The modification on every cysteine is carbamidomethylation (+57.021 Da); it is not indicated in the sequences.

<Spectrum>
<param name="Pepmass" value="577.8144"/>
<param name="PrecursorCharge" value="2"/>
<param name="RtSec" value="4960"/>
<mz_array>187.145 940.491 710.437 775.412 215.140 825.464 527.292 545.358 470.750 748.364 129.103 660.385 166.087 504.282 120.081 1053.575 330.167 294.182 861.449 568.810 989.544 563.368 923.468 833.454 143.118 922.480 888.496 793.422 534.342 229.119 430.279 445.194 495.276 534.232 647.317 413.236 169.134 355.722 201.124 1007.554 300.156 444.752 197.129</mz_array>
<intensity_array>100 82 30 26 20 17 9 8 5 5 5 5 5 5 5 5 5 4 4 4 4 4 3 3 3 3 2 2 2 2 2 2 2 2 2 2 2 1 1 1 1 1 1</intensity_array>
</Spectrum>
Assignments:
187.15 a2
940.49 y7
710.44 y5
215.14 b2
825.46 y6
527.29 y8++
545.36 y4-H2O
470.75 y7++
748.36 b6
166.09 y1
120.08 imm(F)
1053.58 y8
330.17 b3
294.18 y2
861.45 b7
568.81 p-H2O++
989.54 b8
563.37 y4
923.47 y7-NH3
833.45 a7
922.48 y7-H2O
229.12 int LD
445.19 b4
495.28 b8++
534.23 int DDFR
413.24 y6++
355.72 y5++
201.12 int LD-CO
197.13 b2-H2O
Proposed sequence: TLDDFRIKF
Probability correct: 0.99
Theoretical neutral mass: 1153.6132 Da | Error: +0.9 ppm | Intensity explained: 85% | Cleavages seen: 8 of 8 | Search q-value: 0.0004 | Protein match: Keratin, type I cytoskeletal 9 (KRT9, P35527) | Location: 235-243 | Specificity: one end was not made by the enzyme | Residues the ladder does not order: none

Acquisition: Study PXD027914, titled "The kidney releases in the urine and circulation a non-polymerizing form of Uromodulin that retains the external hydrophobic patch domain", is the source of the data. Taxon: Homo sapiens. Conditions of this sample: method: Orbitrap Fusion Lumos, chymotrypsin digest, EThcD. The peptides result from digestion with chymotrypsin. Fragmentation technique: HCD.